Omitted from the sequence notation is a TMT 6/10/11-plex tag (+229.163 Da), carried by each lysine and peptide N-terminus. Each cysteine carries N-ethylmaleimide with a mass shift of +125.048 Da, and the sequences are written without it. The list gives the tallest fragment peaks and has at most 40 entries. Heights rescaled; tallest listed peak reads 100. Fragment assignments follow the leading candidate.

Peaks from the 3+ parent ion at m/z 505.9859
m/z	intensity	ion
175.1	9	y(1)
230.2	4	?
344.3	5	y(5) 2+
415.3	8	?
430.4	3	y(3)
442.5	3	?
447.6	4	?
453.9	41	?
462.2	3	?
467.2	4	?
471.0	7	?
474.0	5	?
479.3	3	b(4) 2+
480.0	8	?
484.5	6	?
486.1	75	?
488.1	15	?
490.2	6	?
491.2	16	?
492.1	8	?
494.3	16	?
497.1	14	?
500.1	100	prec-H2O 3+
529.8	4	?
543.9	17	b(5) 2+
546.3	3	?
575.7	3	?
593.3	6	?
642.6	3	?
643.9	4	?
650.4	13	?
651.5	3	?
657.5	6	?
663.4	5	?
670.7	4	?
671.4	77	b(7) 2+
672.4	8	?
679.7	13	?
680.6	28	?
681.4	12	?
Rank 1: LKEQEVRR
Estimated confidence: 0.95
Could also be: n/a
Molecular formula: C60[13C]8H120N18[15N]2O18; Precursor error: +4.0 ppm; Explained intensity: 38%; Cleavages seen: 4 of 7; Source protein: NADH dehydrogenase [ubiquinone] 1 beta subcomplex subunit 5, mitochondrial (Ndufb5, Q9CQH3); Organism: Mus musculus; Precursor neutral mass: 1514.936 Da

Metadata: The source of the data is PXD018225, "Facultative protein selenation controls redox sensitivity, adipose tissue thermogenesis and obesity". Derived from Mus musculus. Enzyme: trypsin. Which instrument and fragmentation? LTQ Orbitrap Velos and CID. Low-resolution MS/MS; allow 0.5 m/z on fragment masses.